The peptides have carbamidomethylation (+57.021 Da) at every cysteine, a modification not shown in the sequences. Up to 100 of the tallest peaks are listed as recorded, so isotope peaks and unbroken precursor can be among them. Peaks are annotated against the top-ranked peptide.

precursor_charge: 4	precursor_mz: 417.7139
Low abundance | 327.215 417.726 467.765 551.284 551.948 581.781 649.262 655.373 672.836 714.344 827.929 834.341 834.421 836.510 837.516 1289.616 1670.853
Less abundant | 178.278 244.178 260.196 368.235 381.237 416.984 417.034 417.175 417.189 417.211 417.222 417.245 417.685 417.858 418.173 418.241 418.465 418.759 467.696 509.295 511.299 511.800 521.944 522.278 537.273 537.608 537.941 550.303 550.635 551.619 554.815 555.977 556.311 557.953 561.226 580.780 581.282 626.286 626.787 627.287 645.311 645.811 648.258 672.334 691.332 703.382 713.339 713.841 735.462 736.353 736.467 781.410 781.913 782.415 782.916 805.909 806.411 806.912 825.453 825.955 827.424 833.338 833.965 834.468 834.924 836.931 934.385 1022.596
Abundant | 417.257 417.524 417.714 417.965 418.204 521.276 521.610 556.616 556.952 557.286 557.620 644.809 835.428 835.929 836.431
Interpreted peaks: y2 +LK at 260.196; z2 +LK at 244.178; z3 +H at 381.237; z4 +Q at 509.295; z6 +LI at 735.462; z6(2+) at 368.235; z10(2+) at 511.299; c4 at 561.226; c5 +S at 648.258; c9 at 934.385; c9(2+) at 467.696; c11(2+) +LI at 580.780; c12(2+) +Q at 644.809; c13(2+) +H at 713.339; z6+H at 736.467; z7+H at 837.516; z10+H at 1022.596; precursor(4+) at 417.714; precursor(3+) at 556.616; precursor(2+) at 834.421; precursor(4+) M+1 at 417.965; z10(2+) M+1 at 511.800; c11(2+) M+1 at 581.282; c11(2+) M+2 at 581.781; c12(2+) M+1 at 645.311; c12(2+) M+2 at 645.811; c5 M+1 at 649.262; c13(2+) M+1 at 713.841; c13(2+) M+2 at 714.344
Putative peptide: CM(+15.99)VHSAGGTLIQHLK [0.99]
Calculated mass: 1666.8283 Da
Bonds covered: 6 of 14
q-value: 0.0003
Neutral mass: 1666.826 Da

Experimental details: Origin (species): Mus musculus. Experimental condition: material: hippocampal synaptosomes; treatment: DSSO cross-linking. enzyme=trypsin. Instrument: LTQ Orbitrap (fragmentation by ETD).